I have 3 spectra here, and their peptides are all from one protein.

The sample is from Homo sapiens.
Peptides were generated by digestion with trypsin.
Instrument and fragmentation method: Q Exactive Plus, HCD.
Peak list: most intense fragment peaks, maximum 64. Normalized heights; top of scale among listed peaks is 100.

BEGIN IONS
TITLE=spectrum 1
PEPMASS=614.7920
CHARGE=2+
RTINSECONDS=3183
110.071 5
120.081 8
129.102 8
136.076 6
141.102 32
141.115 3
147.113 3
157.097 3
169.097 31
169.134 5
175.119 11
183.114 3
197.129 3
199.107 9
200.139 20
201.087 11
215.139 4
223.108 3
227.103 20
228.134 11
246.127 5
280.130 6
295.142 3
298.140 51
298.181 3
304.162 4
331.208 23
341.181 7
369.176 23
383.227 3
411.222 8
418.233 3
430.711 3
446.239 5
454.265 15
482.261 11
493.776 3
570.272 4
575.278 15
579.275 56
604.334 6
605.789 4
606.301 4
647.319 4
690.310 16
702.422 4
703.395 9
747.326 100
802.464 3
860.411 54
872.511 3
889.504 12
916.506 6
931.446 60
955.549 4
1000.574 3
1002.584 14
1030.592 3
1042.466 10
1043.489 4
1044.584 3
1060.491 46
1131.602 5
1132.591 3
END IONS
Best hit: APEALGDEDGVR
Assignment confidence: near certain
Interpreted peaks: 129.102 (internal GV-CO), 141.102 (a(2)), 157.097 (internal GV), 169.097 (b(2)), 175.119 (y(1)), 199.107 (internal PE-CO), 201.087 (internal EA), 227.103 (internal PE), 280.130 (b(3)-H2O), 298.140 (b(3)), 331.208 (y(3)), 341.181 (a(4)), 369.176 (b(4)), 411.222 (internal PEAL), 430.711 (y(8)++), 446.239 (y(4)), 454.265 (a(5)), 482.261 (b(5)), 570.272 (y(11)-H2O++), 575.278 (y(5)), 579.275 (y(11)++), 605.789 (precursor-H2O++), 690.310 (y(6)), 747.326 (y(7)), 860.411 (y(8)), 931.446 (y(9)), 1060.491 (y(10))

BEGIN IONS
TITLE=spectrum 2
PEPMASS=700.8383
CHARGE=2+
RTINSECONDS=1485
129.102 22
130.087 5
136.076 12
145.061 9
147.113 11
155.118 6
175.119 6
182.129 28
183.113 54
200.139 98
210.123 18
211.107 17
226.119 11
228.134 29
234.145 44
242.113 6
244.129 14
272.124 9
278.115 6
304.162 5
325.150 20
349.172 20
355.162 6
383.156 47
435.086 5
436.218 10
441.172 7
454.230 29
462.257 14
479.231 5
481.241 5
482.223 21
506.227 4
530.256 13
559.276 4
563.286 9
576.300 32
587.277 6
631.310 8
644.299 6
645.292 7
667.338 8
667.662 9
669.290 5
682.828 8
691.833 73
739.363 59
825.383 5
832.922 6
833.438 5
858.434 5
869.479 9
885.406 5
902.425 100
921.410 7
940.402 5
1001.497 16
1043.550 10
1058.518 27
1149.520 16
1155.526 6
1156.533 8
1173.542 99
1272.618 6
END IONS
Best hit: QVDGVYYNLDSK
Assignment confidence: near certain
Interpreted peaks: 129.102 (y(1)-H2O), 130.087 (y(1)-NH3), 136.076 (imm. Y), 147.113 (y(1)), 200.139 (a(2)), 210.123 (b(2)-H2O), 211.107 (b(2)-NH3), 228.134 (b(2)), 234.145 (y(2)), 272.124 (internal VDG), 278.115 (internal YN), 325.150 (b(3)-H2O), 349.172 (y(3)), 383.156 (b(4)-NH3), 462.257 (y(4)), 481.241 (b(5)-H2O), 482.223 (b(5)-NH3), 506.227 (internal YNLD), 559.276 (y(5)-NH3), 576.300 (y(5)), 587.277 (y(10)++), 644.299 (b(6)-H2O), 645.292 (b(6)-NH3), 691.833 (precursor-H2O++), 739.363 (y(6)), 825.383 (b(7)), 885.406 (y(7)-NH3), 902.425 (y(7)), 921.410 (b(8)-H2O), 1001.497 (y(8)), 1058.518 (y(9)), 1149.520 (b(10)-H2O), 1155.526 (y(10)-H2O), 1173.542 (y(10)), 1272.618 (y(11))

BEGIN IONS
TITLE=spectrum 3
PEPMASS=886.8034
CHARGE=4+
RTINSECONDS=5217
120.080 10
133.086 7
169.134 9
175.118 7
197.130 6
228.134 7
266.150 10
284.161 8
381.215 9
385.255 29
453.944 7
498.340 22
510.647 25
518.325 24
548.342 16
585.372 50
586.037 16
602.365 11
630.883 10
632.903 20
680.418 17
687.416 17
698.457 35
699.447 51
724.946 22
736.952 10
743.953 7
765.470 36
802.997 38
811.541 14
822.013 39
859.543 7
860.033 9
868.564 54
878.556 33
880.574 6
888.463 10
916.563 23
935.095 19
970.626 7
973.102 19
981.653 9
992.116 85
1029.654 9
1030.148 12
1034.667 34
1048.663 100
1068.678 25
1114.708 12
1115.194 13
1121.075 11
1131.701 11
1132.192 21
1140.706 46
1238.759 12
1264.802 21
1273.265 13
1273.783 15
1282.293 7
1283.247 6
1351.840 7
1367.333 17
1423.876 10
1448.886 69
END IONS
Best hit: RRPLSQLALPQVLGLILNLPSPVSLGLLSLPLR
Assignment confidence: near certain
Interpreted peaks: 169.134 (internal PV-CO), 175.118 (y(1)), 197.130 (internal PV), 228.134 (internal QV), 266.150 (internal SPV-H2O), 284.161 (internal SPV), 381.215 (internal PSPV), 385.255 (y(3)), 453.944 (b(12)+++), 498.340 (y(4)), 510.647 (b(14)+++), 518.325 (b(9)++), 548.342 (b(15)+++), 585.372 (y(5)), 586.037 (b(16)+++), 630.883 (b(11)++), 632.903 (y(12)++), 680.418 (b(12)++), 698.457 (y(6)), 699.447 (b(19)+++), 724.946 (y(14)++), 736.952 (b(13)++), 765.470 (b(14)++), 811.541 (y(7)), 822.013 (b(15)++), 868.564 (y(8)), 878.556 (b(16)++), 935.095 (b(17)++), 981.653 (y(9)), 992.116 (b(18)++), 1048.663 (b(19)++), 1068.678 (y(10)), 1131.701 (b(21)-H2O++), 1132.192 (b(21)-NH3++), 1140.706 (b(21)++), 1238.759 (b(23)++), 1264.802 (y(12)), 1273.265 (b(24)-H2O++), 1282.293 (b(24)++), 1351.840 (y(13)), 1367.333 (b(26)++), 1423.876 (b(27)++), 1448.886 (y(14))

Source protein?
Josephin-2 (JOSD2, Q8TAC2).

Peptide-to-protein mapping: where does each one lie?
RRPLSQLALPQVLGLILNLPSPVSLGLLSLPLR (90-122), QVDGVYYNLDSK (131-142), APEALGDEDGVR (145-156).

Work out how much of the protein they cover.
Out of 188 residues, 57; that is 30%.